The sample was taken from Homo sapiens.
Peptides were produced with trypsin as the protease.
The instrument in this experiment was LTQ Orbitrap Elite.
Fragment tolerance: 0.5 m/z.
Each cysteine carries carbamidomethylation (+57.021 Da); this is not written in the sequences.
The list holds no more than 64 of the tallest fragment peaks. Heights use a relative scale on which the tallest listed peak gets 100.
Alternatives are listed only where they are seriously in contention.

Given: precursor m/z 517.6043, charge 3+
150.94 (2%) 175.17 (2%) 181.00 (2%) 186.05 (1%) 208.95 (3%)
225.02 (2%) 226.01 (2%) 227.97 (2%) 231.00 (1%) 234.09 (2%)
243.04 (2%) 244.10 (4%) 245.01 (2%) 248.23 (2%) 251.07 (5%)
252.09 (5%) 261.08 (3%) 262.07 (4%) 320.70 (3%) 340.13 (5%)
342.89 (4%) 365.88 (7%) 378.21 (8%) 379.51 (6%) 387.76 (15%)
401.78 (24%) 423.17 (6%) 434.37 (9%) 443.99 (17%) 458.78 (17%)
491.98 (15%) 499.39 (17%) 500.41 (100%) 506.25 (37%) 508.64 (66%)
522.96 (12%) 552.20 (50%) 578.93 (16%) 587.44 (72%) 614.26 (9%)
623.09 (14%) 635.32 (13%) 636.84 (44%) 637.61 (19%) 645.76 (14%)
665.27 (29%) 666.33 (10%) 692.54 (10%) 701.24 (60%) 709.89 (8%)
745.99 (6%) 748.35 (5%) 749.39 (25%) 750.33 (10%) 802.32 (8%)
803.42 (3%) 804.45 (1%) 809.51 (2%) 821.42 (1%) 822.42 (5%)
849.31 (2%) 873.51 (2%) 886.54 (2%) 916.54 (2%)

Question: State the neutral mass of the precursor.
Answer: 1549.791 Da, which is the difference m/z − 1.00728 multiplied by 3.

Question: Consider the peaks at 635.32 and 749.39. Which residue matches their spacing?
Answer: The two peaks differ by 114.07; this matches asparagine (N), residue mass 114.04.

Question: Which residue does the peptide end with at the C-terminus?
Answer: Lysine, written K.

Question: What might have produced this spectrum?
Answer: R[+6.0201]MEELHNQEVQK[+4.0251]
Confidence: 99%
Lower-ranked matches: none

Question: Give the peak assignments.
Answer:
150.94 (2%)[y1] 175.17 (2%)[?] 181.00 (2%)[?] 186.05 (1%)[?] 208.95 (3%)[?]
225.02 (2%)[?] 226.01 (2%)[?] 227.97 (2%)[?] 231.00 (1%)[?] 234.09 (2%)[?]
243.04 (2%)[?] 244.10 (4%)[?] 245.01 (2%)[?] 248.23 (2%)[?] 251.07 (5%)[?]
252.09 (5%)[?] 261.08 (3%)[y2-H2O] 262.07 (4%)[?] 320.70 (3%)[?] 340.13 (5%)[?]
342.89 (4%)[?] 365.88 (7%)[?] 378.21 (8%)[y3] 379.51 (6%)[?] 387.76 (15%)[?]
401.78 (24%)[b6^2] 423.17 (6%)[b3] 434.37 (9%)[?] 443.99 (17%)[y7^2] 458.78 (17%)[b7^2]
491.98 (15%)[?] 499.39 (17%)[?] 500.41 (100%)[y8^2] 506.25 (37%)[?] 508.64 (66%)[?]
522.96 (12%)[b8^2] 552.20 (50%)[b4] 578.93 (16%)[?] 587.44 (72%)[b9^2] 614.26 (9%)[?]
623.09 (14%)[?] 635.32 (13%)[y5] 636.84 (44%)[b10^2] 637.61 (19%)[?] 645.76 (14%)[?]
665.27 (29%)[b5] 666.33 (10%)[b5 M+1] 692.54 (10%)[?] 701.24 (60%)[b11^2] 709.89 (8%)[?]
745.99 (6%)[?] 748.35 (5%)[?] 749.39 (25%)[y6] 750.33 (10%)[y6 M+1] 802.32 (8%)[b6]
803.42 (3%)[b6 M+1] 804.45 (1%)[?] 809.51 (2%)[?] 821.42 (1%)[?] 822.42 (5%)[?]
849.31 (2%)[?] 873.51 (2%)[?] 886.54 (2%)[?] 916.54 (2%)[b7]

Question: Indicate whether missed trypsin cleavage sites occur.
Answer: Missed sites: 0.

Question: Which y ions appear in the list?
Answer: y1, y3, y5, y6, y7 and y8.

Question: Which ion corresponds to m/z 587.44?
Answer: The ion observed at m/z 587.44 is b9^2. It represents the first 9 residues (RMEELHNQE), charge 2+.

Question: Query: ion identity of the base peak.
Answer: The peak at m/z 500.41 is assigned to y8^2, which represents the last 8 residues (LHNQEVQK), charge 2+.